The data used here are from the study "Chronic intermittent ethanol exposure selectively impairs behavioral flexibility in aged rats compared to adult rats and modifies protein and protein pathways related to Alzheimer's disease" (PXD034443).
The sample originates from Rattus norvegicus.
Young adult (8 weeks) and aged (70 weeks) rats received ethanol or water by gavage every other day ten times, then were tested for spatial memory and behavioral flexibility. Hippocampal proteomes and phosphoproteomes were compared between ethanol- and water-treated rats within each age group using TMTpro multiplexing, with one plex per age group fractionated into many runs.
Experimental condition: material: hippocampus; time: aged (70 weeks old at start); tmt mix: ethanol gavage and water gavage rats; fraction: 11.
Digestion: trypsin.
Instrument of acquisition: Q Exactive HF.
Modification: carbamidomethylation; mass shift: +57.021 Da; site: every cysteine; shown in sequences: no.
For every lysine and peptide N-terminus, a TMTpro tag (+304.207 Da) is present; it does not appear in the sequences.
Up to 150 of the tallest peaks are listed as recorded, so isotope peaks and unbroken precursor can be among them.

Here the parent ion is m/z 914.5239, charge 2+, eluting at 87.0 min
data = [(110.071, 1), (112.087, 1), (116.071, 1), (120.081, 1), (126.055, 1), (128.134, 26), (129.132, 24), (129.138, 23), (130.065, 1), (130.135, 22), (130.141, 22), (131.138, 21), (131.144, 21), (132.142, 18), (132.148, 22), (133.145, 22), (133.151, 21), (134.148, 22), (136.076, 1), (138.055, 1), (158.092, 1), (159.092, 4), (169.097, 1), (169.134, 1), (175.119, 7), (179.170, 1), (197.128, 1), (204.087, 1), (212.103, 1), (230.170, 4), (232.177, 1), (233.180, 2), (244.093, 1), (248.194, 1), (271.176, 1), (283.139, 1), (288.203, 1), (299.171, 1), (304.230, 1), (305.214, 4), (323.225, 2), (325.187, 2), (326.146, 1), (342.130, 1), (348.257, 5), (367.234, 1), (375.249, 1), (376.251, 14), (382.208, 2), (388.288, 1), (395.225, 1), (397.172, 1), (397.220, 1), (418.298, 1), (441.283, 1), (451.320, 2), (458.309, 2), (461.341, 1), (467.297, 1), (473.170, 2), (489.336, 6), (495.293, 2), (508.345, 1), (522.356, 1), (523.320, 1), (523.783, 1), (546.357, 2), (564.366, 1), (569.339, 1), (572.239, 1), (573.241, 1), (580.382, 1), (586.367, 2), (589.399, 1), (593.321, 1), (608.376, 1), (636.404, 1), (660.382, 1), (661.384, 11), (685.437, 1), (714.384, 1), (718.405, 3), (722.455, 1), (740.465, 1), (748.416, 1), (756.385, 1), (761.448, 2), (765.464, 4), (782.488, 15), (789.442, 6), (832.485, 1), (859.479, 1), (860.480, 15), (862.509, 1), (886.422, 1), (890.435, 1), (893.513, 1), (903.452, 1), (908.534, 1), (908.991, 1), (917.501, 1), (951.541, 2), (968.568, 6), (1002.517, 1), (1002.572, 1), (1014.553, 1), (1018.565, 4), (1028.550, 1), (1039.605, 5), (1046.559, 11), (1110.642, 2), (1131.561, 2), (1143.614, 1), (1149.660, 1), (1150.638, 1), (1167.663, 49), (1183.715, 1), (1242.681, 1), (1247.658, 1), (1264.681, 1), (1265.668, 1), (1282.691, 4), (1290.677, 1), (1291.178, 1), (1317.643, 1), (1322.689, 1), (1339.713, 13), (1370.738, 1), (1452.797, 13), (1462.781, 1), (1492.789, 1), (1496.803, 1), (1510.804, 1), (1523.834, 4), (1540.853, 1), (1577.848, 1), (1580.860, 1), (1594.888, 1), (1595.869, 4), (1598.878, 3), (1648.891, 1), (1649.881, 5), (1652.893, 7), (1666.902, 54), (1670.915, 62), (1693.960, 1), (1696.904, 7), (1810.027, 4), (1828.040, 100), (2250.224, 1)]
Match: ALGDGAAWPVQGLIR
Estimated confidence: 99%
Modified residues: only the fixed ones | Mass error: +0.3 ppm | Backbone bonds with an ion: 13 of 14 | Protein: NADH dehydrogenase [ubiquinone] flavoprotein 1, mitochondrial (Ndufv1, A0A8I6ALF5) | Location: 426-440 | Protein's organism: Rattus norvegicus | Precursor neutral mass: 1827.033 Da | Order not fixed by the main ion series: G12-L13
Interpreted peaks: 112.09 -> imm. R-NH3, 128.13 -> reporter, 129.13 -> reporter, 129.14 -> reporter, 130.14 -> reporter, 130.14 -> reporter, 131.14 -> reporter, 131.14 -> reporter, 132.14 -> reporter, 132.15 -> reporter, 133.15 -> reporter, 133.15 -> reporter, 134.15 -> reporter, 158.09 -> y1-NH3, 159.09 -> imm. W, 169.13 -> PV-CO internal, 175.12 -> y1, 197.13 -> PV internal, 244.09 -> DGA internal, 271.18 -> y2-NH3, 288.20 -> y2, 299.17 -> QGL internal, 305.21 -> cleaved tag, 325.19 -> PVQ internal, 348.26 -> a1, 376.25 -> b1, 382.21 -> PVQG internal, 441.28 -> y4-NH3, 458.31 -> y4, 461.34 -> a2, 489.34 -> b2, 495.29 -> PVQGL internal, 546.36 -> b3, 569.34 -> y5-NH3, 586.37 -> y5, 608.38 -> PVQGLI internal, 661.38 -> b4, 685.44 -> y6, 718.41 -> b5, 761.45 -> a6, 765.46 -> y7-NH3, 782.49 -> y7, 789.44 -> b6, 832.49 -> a7, 860.48 -> b7, 951.54 -> y8-NH3, 968.57 -> y8, 1018.57 -> a8, 1028.55 -> b8-H2O, 1039.61 -> y9, 1046.56 -> b8, 1110.64 -> y10, 1143.61 -> b9, 1150.64 -> y11-NH3, 1167.66 -> y11, 1242.68 -> b10, 1264.68 -> y12-H2O, 1265.67 -> y12-NH3, 1282.69 -> y12, 1322.69 -> y13-NH3, 1339.71 -> y13, 1370.74 -> b11, 1452.80 -> y14, 1540.85 -> b13, 1828.04 -> precursor